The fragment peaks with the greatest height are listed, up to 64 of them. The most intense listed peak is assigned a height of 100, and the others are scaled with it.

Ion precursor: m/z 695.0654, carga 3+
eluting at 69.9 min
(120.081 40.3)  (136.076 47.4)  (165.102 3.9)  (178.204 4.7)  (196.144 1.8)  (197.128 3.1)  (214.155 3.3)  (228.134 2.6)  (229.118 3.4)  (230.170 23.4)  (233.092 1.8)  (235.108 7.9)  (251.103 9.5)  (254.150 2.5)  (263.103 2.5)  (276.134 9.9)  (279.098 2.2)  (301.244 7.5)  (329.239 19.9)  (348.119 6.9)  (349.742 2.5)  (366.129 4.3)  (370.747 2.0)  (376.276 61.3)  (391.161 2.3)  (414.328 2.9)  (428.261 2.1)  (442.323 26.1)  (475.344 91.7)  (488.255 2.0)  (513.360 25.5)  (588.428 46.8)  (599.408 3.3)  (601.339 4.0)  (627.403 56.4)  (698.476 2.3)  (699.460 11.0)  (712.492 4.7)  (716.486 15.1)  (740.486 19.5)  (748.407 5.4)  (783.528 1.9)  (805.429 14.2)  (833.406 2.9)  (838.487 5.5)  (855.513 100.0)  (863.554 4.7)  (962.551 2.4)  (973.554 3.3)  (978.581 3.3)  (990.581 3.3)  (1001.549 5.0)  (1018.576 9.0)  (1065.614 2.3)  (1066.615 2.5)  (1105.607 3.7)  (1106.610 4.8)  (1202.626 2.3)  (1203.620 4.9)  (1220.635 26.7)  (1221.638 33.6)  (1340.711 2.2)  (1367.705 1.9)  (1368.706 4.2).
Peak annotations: 120.081 [imm. F]; 136.076 [imm. Y]; 228.134 [internal NL]; 229.118 [internal LD]; 230.170 [whole tag]; 233.092 [internal YS-H2O]; 235.108 [internal DF-CO]; 251.103 [internal YS]; 263.103 [internal DF]; 276.134 [internal FQ]; 279.098 [internal DY]; 301.244 [a1]; 329.239 [b1]; 348.119 [internal DYS-H2O]; 366.129 [internal DYS]; 376.276 [y1]; 391.161 [internal DFQ]; 414.328 [a2]; 442.323 [b2]; 475.344 [y2]; 513.360 [b3]; 588.428 [y3]; 599.408 [a4]; 627.403 [b4]; 698.476 [y4-H2O]; 699.460 [y4-NH3]; 712.492 [a5]; 716.486 [y4]; 740.486 [b5]; 838.487 [b6-NH3]; 855.513 [b6]; 863.554 [y5]; 978.581 [y6]; 990.581 [a7]; 1001.549 [b7-NH3]; 1018.576 [b7]; 1065.614 [y7]; 1066.615 [y7 iso1]; 1105.607 [b8]; 1106.610 [b8 iso1]; 1202.626 [b9-H2O]; 1203.620 [b9-NH3]; 1220.635 [b9]; 1221.638 [b9 iso1]; 1367.705 [b10]
Top hit: [+229.1629]-VIANLDYSDFQIVK[+229.1629]
Conf.: 0.99
Mods: a TMT 6/10/11-plex tag on the N-terminus and a TMT 6/10/11-plex tag on K14; Chemical formula: C91[13C]8H157N19[15N]2O27; Monoisotopic mass: 2082.1767 Da; Precursor mass error: -1.1 ppm; Explained intensity: 92%; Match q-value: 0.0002; Organism: Mus musculus; Neutral mass: 2082.174 Da; Order not shown by the fragments: none

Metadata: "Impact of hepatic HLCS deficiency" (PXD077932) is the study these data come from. Species: Mus musculus. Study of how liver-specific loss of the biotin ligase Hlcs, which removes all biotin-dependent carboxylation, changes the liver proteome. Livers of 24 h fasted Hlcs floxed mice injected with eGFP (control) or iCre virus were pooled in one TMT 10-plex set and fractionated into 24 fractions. Proteins were subjected to digestion with trypsin. Fragmentation by HCD; spectra measured on Orbitrap Fusion Lumos.